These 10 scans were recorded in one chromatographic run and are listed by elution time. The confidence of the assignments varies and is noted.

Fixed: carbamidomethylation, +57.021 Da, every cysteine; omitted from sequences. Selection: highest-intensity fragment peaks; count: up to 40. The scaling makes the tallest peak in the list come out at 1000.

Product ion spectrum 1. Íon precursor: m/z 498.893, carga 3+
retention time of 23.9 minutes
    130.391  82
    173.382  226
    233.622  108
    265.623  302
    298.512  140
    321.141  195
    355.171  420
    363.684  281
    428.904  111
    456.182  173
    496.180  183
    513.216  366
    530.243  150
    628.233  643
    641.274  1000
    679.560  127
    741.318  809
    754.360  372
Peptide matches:
#1 HVEM[Oxidation]QIIGDAHDN (0.85)
#2 H[Oxidation]VEMQIIGDAHDN (0.05)
The fragments leave the site open.
Theoretical neutral mass: 1493.6569 Da | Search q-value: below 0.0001 | Observed mass: 1493.657 Da
Annotation for the first candidate: y4 456.18 | y6 628.23 | y7 741.32 | b4 513.22 | b5 641.27 | b5++ 321.14 | b6 754.36

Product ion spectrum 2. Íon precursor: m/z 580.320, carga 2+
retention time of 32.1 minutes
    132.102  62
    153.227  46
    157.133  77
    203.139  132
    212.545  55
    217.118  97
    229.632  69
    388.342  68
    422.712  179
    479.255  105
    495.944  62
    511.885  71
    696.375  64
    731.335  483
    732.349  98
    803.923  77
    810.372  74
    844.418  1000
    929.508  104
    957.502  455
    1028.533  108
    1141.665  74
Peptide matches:
#1 RAESTGEIIAL (0.85)
Theoretical neutral mass: 1158.6245 Da | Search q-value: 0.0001 | Observed mass: 1158.625 Da
Annotation: y1 132.10 | y2 203.14 | b7 731.34 | b8 844.42 | b8++ 422.71 | b9 957.50 | b9++ 479.26 | b10 1028.53 | a9 929.51

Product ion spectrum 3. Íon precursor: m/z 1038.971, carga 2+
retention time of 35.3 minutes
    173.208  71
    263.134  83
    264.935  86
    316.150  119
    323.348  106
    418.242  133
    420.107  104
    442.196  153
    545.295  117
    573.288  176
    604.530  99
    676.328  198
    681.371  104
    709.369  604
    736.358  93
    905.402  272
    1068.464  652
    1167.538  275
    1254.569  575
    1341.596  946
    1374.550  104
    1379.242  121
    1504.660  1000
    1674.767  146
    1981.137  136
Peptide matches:
#1 SDLSGLYSSVYNDEQ[Deamidated]GVSR (0.95)
Theoretical neutral mass: 2075.9284 Da | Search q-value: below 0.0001 | Observed mass: 2075.927 Da
Annotation: y4 418.24 | y6 676.33 | y8 905.40 | y9 1068.46 | y10 1167.54 | y11 1254.57 | y12 1341.60 | y13 1504.66 | y15 1674.77 | b3 316.15 | b6 573.29 | b7 736.36 | b5-H2O 442.20 | a6 545.30

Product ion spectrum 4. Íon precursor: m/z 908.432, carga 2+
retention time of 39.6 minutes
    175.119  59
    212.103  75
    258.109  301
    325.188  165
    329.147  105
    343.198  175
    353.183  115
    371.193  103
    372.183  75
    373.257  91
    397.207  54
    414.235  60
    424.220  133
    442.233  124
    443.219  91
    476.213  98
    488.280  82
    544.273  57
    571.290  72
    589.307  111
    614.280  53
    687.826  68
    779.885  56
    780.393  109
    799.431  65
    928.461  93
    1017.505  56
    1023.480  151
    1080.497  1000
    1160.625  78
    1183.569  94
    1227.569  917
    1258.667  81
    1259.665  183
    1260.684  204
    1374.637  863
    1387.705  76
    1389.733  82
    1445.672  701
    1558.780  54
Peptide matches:
#1 EGAIAFFGDQYQ[Deamidated]DVVR (0.95)
Theoretical neutral mass: 1814.8475 Da | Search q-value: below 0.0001 | Observed mass: 1814.849 Da
Annotation: y1 175.12 | y3 373.26 | y4 488.28 | y6 780.39 | y8 1023.48 | y9 1080.50 | y10 1227.57 | y10++ 614.28 | y11 1374.64 | y11++ 687.83 | y12 1445.67 | y13 1558.78 | y13++ 779.89 | b3 258.11 | b4 371.19 | b5 442.23 | b6 589.31 | b4-H2O 353.18 | b5-H2O 424.22 | b6-H2O 571.29 | a4 343.20 | a5 414.24 | internal Q[Deamidated]DVV 443.22

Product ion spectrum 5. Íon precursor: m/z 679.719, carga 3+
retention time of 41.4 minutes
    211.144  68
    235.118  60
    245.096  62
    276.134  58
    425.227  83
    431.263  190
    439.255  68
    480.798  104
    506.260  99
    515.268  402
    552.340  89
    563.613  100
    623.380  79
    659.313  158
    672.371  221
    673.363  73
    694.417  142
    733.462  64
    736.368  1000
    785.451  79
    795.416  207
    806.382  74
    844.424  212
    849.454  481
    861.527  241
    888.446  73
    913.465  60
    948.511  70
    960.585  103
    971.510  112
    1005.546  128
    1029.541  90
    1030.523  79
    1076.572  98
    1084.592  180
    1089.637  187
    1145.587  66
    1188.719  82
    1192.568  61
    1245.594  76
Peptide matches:
#1 IDPIIAAPVAAGVLGGSM[Oxidation]LGAK (0.90)
Theoretical neutral mass: 2036.1340 Da | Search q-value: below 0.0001 | Observed mass: 2036.135 Da
Annotation: y8 736.37 | y9 849.45 | y9++ 425.23 | y10 948.51 | y11 1005.55 | y12 1076.57 | y15++ 672.37 | b4 439.26 | b5 552.34 | b6 623.38 | b7 694.42 | b12 1089.64 | b13 1188.72 | y9-CH4SO 785.45 | internal PI 211.14

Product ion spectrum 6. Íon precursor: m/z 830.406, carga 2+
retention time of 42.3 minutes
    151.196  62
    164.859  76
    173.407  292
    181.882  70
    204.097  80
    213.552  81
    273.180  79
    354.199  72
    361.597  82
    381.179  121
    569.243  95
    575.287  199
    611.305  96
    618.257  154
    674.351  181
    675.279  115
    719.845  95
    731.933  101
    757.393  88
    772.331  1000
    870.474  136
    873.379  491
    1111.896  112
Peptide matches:
#1 AFGADLVLTPGPEGMGGA (0.90)
Theoretical neutral mass: 1658.7974 Da | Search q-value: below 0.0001 | Observed mass: 1658.797 Da
Annotation: y3 204.10 | y7 618.26 | y8 675.28 | y9 772.33 | y10 873.38 | b6 575.29 | b7 674.35 | b9-H2O 870.47 | internal PGPE 381.18 | internal PGPEGM 569.24

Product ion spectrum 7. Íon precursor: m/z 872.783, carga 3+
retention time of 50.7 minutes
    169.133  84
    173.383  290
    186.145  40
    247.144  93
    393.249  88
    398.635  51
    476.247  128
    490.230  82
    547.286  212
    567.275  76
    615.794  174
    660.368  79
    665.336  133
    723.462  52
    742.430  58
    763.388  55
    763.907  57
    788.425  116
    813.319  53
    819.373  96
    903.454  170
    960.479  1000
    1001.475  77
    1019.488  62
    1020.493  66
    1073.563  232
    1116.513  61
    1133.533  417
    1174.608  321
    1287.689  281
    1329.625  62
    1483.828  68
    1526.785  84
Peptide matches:
#1 VFQDPMTSLNPVLTIGDQIAETAR (0.99)
Theoretical neutral mass: 2615.3265 Da | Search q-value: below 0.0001 | Observed mass: 2615.327 Da
Annotation: y4 476.25 | y5 547.29 | y6 660.37 | y7 788.43 | y8 903.45 | y9 960.48 | y10 1073.56 | y11 1174.61 | y12 1287.69 | y14 1483.83 | b2 247.14 | b4 490.23 | b7 819.37 | b9 1019.49 | b10 1133.53 | b9-H2O 1001.48 | b10-NH3 1116.51 | b9 iso1 1020.49

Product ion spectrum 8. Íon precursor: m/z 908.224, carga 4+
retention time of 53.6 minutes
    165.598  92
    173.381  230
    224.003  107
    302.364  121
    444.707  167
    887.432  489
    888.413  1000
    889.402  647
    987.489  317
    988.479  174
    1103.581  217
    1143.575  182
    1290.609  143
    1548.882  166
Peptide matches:
#1 EIVAAYGTNIAISPTIAGDLQQIFGVVPN[Deamidated]GAEGSQK (0.45)
#2 EIVAAYGTNIAISPTIAGDLQQIFGVVPNGAEGSQ[Deamidated]K (0.10)
The fragments leave the site open.
Observed mass: 3628.867 Da
Annotation for the first candidate: y9 888.41 | y9++ 444.71 | y10 987.49 | y12 1143.58 | y13 1290.61 | b11 1103.58

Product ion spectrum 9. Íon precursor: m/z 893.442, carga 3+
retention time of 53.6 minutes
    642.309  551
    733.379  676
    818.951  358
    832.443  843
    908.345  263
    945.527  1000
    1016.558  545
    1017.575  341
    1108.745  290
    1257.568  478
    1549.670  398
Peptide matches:
#1 EAGGVLDPEEM[Oxidation]IYELAIVDLTDAAK (0.85)
#2 EAGGVLDP[Oxidation]EEMIYELAIVDLTDAAK (0.05)
The fragments leave the site open.
Theoretical neutral mass: 2677.3044 Da | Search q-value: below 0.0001 | Observed mass: 2677.304 Da
Annotation for the first candidate: y7 733.38 | y8 832.44 | y9 945.53 | y10 1016.56 | b7 642.31 | b12 1257.57 | b14 1549.67

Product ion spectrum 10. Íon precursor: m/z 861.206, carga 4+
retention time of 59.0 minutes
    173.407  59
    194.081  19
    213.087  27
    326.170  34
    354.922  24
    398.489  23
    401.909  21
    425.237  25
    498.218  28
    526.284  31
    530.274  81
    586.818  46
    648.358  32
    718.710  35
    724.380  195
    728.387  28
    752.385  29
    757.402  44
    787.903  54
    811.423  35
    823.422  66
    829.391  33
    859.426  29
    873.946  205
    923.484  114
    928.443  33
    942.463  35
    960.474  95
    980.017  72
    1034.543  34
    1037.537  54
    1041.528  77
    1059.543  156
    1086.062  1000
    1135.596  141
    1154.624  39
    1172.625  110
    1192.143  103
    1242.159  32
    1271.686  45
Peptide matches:
#1 LSIADEVTMVIVPDLVTAATRPDGTIDLAMWK (0.90)
Theoretical neutral mass: 3440.7935 Da | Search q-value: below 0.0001 | Observed mass: 3440.795 Da
Annotation: y5 648.36 | y9 1034.54 | y13++ 752.39 | y14++ 787.90 | y15++ 823.42 | y16++ 873.95 | y17++ 923.48 | y18++ 980.02 | y19++ 1037.54 | y20++ 1086.06 | y20+++ 724.38 | y21++ 1135.60 | y21+++ 757.40 | y22++ 1192.14 | b7 728.39 | b9 960.47 | b10 1059.54 | b11 1172.63 | b12 1271.69 | b8-H2O 811.42 | b9-H2O 942.46 | b10-H2O 1041.53 | b11-H2O 1154.62 | internal PD 213.09 | internal PDL 326.17 | internal IVPD 425.24 | internal PDLVT 526.28

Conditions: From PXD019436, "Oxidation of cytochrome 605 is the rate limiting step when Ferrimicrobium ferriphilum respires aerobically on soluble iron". The sample was sourced from Ferrimicrobium acidiphilum DSM 19497. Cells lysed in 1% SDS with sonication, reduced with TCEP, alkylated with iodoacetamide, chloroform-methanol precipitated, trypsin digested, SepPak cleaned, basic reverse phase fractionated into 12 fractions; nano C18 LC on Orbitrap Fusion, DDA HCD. The sample: strain: DSM 19497; material: cells. The proteins had been digested by trypsin. Spectra from Orbitrap Fusion, fragmentation method HCD.